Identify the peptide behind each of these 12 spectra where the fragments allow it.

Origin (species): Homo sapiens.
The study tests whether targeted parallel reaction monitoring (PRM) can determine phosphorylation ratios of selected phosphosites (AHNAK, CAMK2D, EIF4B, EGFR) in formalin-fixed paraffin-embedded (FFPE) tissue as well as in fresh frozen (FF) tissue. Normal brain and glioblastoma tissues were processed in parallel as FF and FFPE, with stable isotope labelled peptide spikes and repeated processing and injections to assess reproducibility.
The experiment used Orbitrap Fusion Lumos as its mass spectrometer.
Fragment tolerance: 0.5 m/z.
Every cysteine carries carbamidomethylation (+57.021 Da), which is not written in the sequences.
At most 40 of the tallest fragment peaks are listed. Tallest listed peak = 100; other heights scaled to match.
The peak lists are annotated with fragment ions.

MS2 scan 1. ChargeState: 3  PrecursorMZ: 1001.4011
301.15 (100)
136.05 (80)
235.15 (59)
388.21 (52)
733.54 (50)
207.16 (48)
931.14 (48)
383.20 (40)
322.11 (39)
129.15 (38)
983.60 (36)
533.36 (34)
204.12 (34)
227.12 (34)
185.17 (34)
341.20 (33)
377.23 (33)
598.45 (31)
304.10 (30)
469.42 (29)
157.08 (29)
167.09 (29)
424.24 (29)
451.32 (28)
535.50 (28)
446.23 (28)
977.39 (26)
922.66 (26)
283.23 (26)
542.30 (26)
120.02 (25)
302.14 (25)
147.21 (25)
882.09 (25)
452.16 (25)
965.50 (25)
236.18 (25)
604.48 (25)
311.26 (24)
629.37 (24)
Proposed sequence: no confident match

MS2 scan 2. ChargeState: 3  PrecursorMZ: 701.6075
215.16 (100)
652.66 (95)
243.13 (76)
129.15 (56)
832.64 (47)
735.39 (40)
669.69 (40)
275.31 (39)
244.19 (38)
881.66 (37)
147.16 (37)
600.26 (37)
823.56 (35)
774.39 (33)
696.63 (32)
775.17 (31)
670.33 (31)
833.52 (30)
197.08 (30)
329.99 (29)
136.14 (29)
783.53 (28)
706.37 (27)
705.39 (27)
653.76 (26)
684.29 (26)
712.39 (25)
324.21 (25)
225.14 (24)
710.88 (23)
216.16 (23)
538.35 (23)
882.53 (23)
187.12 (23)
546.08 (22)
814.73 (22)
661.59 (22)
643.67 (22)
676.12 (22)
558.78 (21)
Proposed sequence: no reliable match

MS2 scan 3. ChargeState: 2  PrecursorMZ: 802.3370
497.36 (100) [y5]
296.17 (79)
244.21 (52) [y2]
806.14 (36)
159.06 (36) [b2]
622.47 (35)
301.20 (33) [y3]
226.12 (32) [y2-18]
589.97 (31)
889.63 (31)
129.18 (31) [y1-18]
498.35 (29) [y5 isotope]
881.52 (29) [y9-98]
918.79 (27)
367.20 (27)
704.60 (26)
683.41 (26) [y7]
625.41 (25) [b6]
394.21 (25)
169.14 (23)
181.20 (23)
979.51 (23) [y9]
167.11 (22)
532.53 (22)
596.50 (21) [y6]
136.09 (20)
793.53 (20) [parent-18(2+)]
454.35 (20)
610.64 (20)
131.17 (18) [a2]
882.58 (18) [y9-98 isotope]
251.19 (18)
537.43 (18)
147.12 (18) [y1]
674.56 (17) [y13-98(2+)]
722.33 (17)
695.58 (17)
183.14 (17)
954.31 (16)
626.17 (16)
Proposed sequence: SAADS(ph)IS(ph)ESVPVGPK
Confidence: high
Not ruled out: SAADS(ph)ISES(ph)VPVGPK - very low

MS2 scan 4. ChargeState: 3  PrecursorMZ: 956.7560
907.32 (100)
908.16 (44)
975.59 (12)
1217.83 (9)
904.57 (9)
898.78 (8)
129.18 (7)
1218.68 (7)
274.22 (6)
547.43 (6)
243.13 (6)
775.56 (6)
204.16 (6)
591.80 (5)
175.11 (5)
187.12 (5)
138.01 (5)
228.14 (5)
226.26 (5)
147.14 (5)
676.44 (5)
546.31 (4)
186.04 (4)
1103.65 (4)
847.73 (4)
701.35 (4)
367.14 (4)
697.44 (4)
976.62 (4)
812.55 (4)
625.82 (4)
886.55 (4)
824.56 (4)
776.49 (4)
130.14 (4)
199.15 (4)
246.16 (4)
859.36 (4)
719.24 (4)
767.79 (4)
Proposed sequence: no reliable match

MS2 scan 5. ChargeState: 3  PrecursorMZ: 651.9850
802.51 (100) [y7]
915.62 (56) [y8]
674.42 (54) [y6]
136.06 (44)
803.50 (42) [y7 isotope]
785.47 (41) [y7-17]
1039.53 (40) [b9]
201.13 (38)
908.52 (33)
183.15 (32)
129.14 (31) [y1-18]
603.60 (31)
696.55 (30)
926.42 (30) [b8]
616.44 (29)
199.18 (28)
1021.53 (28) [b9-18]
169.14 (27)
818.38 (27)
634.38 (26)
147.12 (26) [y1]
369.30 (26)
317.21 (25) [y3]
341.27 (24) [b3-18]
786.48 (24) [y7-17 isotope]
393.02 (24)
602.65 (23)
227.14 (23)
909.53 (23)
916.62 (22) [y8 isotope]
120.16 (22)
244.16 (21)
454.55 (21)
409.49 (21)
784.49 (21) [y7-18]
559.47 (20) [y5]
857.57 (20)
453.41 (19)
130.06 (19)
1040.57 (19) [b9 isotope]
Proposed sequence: KETS(ph)PESSLIQDEIAVK
Confidence: moderate
Not ruled out: KET(ph)SPESSLIQDEIAVK - very low; KETSPES(ph)SLIQDEIAVK - very low

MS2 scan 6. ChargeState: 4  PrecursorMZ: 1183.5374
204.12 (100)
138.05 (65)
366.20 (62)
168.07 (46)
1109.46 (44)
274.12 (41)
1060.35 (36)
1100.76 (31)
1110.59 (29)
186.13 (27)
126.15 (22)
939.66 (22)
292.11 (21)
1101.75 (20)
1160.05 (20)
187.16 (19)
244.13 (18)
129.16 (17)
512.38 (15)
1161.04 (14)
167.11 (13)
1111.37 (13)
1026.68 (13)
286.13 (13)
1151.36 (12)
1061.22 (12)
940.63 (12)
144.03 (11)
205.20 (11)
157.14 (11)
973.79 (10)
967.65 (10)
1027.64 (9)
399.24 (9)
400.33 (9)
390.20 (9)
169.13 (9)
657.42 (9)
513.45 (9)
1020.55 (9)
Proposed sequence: no confident match

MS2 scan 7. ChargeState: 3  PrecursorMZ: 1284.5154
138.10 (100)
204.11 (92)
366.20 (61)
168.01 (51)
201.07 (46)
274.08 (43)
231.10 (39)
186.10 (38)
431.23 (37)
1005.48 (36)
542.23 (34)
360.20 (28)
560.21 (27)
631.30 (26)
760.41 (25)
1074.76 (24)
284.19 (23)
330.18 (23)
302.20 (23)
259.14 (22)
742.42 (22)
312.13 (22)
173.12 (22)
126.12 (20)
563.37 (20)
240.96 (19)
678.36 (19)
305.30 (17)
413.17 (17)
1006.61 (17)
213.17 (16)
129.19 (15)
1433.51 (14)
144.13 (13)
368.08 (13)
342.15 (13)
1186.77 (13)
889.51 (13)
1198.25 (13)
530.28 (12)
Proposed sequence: none found

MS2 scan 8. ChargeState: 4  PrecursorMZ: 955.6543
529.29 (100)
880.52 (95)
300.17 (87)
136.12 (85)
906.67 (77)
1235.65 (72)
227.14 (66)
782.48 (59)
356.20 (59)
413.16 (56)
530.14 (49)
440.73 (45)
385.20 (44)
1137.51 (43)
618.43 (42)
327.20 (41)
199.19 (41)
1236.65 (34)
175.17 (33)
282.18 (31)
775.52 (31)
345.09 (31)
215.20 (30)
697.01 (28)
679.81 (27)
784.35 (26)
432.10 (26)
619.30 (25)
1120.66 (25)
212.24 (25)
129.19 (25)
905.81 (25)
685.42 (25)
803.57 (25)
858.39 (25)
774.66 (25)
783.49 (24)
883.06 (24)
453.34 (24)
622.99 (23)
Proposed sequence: unidentified

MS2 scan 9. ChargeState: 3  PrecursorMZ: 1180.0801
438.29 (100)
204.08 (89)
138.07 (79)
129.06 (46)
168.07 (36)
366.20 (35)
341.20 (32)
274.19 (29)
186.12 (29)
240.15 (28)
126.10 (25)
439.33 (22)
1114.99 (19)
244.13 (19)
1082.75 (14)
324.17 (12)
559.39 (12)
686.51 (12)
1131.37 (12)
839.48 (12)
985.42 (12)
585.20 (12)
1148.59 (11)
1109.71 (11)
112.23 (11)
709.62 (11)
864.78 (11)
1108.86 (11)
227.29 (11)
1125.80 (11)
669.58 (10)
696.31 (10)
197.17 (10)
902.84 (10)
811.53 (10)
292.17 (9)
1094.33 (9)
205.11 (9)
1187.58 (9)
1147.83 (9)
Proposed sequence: unassigned

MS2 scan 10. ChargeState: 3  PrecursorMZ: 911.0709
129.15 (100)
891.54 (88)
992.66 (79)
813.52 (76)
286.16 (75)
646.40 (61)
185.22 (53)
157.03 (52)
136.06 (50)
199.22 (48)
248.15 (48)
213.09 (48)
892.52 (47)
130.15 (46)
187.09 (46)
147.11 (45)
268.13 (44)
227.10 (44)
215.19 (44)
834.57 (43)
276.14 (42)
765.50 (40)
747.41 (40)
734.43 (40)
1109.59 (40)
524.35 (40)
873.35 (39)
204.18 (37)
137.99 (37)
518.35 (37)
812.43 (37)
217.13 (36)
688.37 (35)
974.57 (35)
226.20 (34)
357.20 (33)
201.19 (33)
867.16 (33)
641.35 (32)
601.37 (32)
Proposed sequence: unassigned

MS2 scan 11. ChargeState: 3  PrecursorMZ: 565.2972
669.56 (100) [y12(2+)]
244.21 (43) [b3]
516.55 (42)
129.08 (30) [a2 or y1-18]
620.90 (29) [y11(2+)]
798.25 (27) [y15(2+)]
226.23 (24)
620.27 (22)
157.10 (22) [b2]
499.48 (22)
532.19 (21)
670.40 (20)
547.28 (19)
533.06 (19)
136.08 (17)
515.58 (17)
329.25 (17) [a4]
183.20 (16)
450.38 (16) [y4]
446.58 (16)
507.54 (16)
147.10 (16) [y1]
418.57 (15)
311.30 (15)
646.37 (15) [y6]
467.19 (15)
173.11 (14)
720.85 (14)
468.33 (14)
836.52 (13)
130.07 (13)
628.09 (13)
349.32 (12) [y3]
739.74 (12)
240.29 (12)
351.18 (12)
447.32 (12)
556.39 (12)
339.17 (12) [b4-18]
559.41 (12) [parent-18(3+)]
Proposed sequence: VGSLPLEKGS(ph)PVTTTK
Confidence: very high
Not ruled out: none in contention

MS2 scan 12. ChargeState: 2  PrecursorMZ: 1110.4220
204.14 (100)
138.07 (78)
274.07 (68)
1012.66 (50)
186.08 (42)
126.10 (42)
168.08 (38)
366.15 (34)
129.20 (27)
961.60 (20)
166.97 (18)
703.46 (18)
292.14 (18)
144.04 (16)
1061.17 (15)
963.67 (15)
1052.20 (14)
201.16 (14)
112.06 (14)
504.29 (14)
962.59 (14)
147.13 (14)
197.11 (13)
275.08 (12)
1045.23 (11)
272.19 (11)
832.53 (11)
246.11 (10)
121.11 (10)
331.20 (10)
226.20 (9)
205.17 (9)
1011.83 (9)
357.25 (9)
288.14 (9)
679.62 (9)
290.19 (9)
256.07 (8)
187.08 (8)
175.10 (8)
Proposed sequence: no confident match